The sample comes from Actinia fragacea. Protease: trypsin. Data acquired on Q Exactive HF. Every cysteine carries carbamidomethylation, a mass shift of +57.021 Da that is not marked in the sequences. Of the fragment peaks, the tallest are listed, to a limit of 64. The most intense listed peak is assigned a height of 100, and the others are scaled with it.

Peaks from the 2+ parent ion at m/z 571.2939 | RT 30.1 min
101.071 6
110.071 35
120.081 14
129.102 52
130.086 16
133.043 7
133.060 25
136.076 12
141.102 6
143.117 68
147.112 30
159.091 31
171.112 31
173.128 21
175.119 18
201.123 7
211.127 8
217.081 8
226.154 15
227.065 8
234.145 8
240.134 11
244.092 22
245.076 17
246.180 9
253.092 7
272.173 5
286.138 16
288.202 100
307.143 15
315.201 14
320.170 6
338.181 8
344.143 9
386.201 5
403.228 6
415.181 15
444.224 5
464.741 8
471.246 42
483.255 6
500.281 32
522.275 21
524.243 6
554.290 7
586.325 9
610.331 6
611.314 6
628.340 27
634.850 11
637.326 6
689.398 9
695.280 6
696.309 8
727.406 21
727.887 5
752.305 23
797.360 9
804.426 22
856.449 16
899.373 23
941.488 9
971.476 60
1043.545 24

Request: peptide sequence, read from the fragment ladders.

Precursor (2+) at m/z 571.2939: neutral mass 1140.573 Da.

y ions read from the C-terminal end; the starting point is water plus a proton (19.018):
y1 175.119: +156.101 = R
y2 288.202: +113.083 = L/I
y3 403.228: +115.026 = D
y4 500.281: +97.053 = P
y5 628.340: +128.059 = Q
y6 727.406: +99.066 = V
y7 856.449: +129.043 = E
y8 971.476: +115.027 = D
Last y -> MH+ (whole peptide): 170.10 = possibly A + V, or G + L/I (order not shown)

The b-ion series, read from the N-terminus, with a start of 1.007 (one proton):
b2 171.112: +170.105 = possibly A + V, or G + L/I (order not shown)
b3 286.138: +115.026 = D
b4 415.181: +129.043 = E

That gives [170.105]DEVQPDLR; these steps do not settle the rest. Any L could be I.

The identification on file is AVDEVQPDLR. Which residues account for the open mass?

- AV: calculated 170.106, observed 170.105
Whole peptide: calculated 1140.578 Da, measured 1140.573.

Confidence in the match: confident
Marked peaks:
- y2, 288.202
- a2, 143.117
- y8, 971.476
- y4, 500.281
- b2, 171.112
- y5, 628.340
- y6, 727.406
- y1, 175.119
- b3, 286.138
- y7, 856.449
- b4, 415.181
- internal VDE, 344.143
- y5-NH3, 611.314
- imm. Q, 101.071
- y3, 403.228
- y4-NH3, 483.255
- y5-H2O, 610.331
- y3-NH3, 386.201
Apparently also in the isolation window: SLHDAICVVK, 2+, precursor 571.31. Ions: y1 147.112, b2 201.123, y2 246.180, b3 338.181, b5 524.243, b6 637.326, y6 689.398, b7 797.360, y7 804.426, y8 941.488